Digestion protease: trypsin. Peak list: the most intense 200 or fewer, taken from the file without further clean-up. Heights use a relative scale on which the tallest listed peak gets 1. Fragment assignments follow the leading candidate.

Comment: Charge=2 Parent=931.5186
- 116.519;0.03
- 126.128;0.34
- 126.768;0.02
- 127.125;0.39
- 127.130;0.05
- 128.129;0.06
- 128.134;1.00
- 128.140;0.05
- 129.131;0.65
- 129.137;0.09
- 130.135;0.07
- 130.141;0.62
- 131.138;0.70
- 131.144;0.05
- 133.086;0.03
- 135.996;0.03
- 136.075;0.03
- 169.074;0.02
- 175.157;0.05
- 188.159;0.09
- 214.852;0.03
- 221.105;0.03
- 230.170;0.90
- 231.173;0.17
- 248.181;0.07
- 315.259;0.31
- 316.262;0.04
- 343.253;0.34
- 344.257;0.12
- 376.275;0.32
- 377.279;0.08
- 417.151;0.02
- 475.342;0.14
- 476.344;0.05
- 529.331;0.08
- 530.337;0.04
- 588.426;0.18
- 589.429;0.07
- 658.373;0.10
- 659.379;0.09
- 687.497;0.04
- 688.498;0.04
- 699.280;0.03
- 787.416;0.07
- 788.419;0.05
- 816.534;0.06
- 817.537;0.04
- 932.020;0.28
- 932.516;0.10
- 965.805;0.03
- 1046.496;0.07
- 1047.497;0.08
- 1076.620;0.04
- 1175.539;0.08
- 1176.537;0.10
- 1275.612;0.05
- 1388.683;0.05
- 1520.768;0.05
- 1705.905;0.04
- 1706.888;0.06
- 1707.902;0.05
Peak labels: 376.275 y1 +K(+229.16); 475.342 y2 +V; 588.426 y3 +L; 687.497 y4 +V; 816.534 y5 +E; 343.253 b1 +(+229.16)-I; 529.331 b2 +W; 658.373 b3 +E; 787.416 b4 +E; 1046.496 b7 +GSD; 1175.539 b8 +E; 315.259 a1; 230.170 intact tag; 126.128 tag reporter; 127.125 tag reporter; 127.130 tag reporter; 128.129 tag reporter; 128.134 tag reporter; 128.140 tag reporter; 129.131 tag reporter; 129.137 tag reporter; 130.135 tag reporter; 130.141 tag reporter; 131.138 tag reporter; 131.144 tag reporter; 231.173 intact tag 13C; 316.262 a1 13C; 344.257 b1 13C; 377.279 y1 13C; 476.344 y2 13C; 530.337 b2 13C; 589.429 y3 13C; 788.419 b4 13C; 817.537 y5 13C; 1047.497 b7 13C; 1176.537 b8 13C
Best match: (+229.16)-IWEEGSDEVLVK(+229.16)
Chance of being right: 0.99
Lower-ranked matches: none
PTMs: a TMT 6/10/11-plex tag on the N-terminus and a TMT 6/10/11-plex tag on K12
Bonds covered: 9 of 11
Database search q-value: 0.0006
Stretches of unproven order: G5-D7